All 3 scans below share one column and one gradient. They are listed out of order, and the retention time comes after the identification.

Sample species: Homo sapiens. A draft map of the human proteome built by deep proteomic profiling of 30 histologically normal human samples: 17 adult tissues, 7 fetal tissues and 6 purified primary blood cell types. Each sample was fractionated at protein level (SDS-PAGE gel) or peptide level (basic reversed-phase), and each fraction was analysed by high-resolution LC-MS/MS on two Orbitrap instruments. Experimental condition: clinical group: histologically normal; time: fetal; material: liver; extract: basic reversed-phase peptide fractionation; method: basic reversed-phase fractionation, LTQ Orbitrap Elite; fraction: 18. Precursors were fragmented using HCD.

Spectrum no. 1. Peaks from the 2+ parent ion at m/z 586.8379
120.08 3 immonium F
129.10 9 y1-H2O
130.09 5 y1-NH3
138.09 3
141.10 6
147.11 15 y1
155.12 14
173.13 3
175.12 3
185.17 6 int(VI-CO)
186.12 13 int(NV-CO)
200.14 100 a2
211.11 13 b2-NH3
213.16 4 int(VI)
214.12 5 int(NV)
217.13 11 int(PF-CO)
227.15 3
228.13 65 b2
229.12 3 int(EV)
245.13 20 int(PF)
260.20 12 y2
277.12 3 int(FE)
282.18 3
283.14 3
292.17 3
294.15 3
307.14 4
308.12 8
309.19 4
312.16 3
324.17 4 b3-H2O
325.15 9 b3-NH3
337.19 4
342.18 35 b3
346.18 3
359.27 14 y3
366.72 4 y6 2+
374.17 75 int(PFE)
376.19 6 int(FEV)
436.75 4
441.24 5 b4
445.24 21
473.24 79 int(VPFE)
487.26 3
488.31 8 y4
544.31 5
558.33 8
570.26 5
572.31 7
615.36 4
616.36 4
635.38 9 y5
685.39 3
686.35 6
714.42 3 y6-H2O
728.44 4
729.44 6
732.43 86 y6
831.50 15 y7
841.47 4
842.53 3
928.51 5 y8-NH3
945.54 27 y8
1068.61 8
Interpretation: NLNVPFEVIK
Estimated confidence: 99%
Eluted at 78.2 min

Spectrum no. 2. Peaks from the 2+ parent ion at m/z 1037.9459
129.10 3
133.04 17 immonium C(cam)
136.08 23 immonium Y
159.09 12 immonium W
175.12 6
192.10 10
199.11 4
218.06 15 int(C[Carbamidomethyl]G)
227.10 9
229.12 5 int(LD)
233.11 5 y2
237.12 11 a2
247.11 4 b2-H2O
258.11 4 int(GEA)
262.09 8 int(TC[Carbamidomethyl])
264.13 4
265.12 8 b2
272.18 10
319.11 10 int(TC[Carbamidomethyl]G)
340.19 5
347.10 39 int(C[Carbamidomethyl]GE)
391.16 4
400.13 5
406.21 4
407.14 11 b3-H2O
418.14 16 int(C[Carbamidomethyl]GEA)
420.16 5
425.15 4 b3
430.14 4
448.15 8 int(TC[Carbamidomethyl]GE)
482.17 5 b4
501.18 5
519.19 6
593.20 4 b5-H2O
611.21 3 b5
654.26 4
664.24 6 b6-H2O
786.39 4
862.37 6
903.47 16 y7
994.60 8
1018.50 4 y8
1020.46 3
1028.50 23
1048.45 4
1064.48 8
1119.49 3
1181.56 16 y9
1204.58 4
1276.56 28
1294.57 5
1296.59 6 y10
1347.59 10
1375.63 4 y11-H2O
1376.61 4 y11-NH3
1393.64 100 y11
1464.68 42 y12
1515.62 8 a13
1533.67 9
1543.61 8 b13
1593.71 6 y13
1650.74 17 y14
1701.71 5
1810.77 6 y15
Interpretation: YTC[Carbamidomethyl]GEAPDYDRSQWLDV
Estimated confidence: 99%
Eluted at 76.4 min

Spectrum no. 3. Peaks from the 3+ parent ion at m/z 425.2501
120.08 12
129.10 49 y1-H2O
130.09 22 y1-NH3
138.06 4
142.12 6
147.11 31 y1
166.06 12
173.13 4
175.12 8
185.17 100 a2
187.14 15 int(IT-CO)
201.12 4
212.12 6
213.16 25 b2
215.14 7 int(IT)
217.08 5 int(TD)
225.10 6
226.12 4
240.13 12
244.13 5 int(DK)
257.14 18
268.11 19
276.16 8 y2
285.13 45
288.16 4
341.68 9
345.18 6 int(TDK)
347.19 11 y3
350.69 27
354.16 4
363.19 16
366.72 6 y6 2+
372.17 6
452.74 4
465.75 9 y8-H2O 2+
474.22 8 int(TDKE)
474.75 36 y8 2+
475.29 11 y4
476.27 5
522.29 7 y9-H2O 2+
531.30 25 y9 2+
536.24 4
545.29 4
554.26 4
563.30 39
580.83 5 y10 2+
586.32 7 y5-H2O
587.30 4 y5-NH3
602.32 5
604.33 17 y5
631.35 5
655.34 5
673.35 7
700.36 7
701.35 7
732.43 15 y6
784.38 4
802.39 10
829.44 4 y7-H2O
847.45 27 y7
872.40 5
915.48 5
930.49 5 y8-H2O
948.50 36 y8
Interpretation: LVITDKEKAEK
Estimated confidence: 99%
Eluted at 22.2 min